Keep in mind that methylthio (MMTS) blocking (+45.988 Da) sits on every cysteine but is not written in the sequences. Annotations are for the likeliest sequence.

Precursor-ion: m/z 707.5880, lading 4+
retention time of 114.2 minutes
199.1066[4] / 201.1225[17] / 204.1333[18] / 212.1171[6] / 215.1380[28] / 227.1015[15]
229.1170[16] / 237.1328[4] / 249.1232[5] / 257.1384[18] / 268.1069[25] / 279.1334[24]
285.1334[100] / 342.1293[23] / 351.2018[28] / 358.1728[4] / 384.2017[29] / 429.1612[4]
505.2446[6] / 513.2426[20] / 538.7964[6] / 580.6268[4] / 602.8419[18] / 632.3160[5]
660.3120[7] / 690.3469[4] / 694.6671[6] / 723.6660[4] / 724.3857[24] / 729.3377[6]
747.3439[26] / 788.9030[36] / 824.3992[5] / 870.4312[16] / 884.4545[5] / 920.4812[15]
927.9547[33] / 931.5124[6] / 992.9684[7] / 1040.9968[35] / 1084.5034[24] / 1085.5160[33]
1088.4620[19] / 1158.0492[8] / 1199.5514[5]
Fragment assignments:
m/z 199.1066: internal PE-CO
m/z 201.1225: internal VE-CO
m/z 215.1380: internal TL
m/z 227.1015: internal PE
m/z 229.1170: internal VE
m/z 237.1328: internal HV
m/z 257.1384: a2
m/z 285.1334: b2
m/z 342.1293: internal PED
m/z 384.2017: b3
m/z 429.1612: internal SPED
m/z 513.2426: b4
m/z 538.7964: y9^2+
m/z 580.6268: y14^3+
m/z 602.8419: y10^2+
m/z 632.3160: a5
m/z 660.3120: b5
m/z 724.3857: y12^2+
m/z 729.3377: b6-H2O
m/z 747.3439: b6
m/z 788.9030: y13^2+
m/z 870.4312: y14^2+
m/z 920.4812: y8
m/z 927.9547: y15^2+
m/z 1040.9968: y17^2+
m/z 1084.5034: y18^2+
m/z 1088.4620: b9
m/z 1158.0492: y19^2+
Best hit: FHVEFSPEDYENEKRPEFGTTLR, probability 99%
Modifications: none; Elemental formula: C127H183N33O41; Calculated mass: 2826.3249 Da; Mass error: -0.7 ppm; Matched intensity: 75%; Organism: Saccharomyces cerevisiae; Stretches of unproven order: F1-H2, P7-E8, N12-E13, P16-R23

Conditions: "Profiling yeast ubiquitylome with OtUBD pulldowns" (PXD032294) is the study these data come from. The sample material stems from Saccharomyces cerevisiae. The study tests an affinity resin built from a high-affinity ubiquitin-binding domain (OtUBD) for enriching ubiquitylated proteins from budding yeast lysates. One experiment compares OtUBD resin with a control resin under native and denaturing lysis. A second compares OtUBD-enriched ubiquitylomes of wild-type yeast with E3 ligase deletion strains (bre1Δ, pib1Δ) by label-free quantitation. Sample details: material: whole cell lysate, affinity pulldown eluate; medium: YPD; time: mid-exponential phase. Proteolytic enzyme: trypsin. Instrument used: Q Exactive.